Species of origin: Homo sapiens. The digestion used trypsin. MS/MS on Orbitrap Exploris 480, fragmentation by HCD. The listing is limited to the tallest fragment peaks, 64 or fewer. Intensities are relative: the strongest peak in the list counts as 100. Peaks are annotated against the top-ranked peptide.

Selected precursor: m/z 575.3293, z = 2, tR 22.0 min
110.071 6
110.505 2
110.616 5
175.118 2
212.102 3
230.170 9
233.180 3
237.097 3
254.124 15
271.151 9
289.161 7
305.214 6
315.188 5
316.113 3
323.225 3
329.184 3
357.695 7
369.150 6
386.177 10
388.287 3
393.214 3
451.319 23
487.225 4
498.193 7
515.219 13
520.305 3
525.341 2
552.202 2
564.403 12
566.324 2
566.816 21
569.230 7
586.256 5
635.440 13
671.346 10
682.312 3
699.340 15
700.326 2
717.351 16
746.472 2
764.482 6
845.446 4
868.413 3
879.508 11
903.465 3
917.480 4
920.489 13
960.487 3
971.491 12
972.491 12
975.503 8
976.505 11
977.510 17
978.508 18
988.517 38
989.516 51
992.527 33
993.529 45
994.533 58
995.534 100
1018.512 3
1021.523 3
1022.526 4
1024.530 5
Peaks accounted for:
b2-NH3	254.124
b2	271.151
tag ion	305.214
int DEA	316.113
b3-NH3	369.150
b3	386.177
y1	451.319
a4	487.225
b4-NH3	498.193
b4	515.219
y2	564.403
precursor-H2O++	566.324
precursor-NH3++	566.816
b5-NH3	569.230
b5	586.256
y3	635.440
a6	671.346
b6-NH3	682.312
b6	699.340
y4-H2O	746.472
y4	764.482
y5	879.508
Candidate: NRDEAIK(tmtpro)
Match confidence: 99%
Matched intensity: 28%
Bonds covered: 5 of 6
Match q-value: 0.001
Precursor neutral mass: 1148.644 Da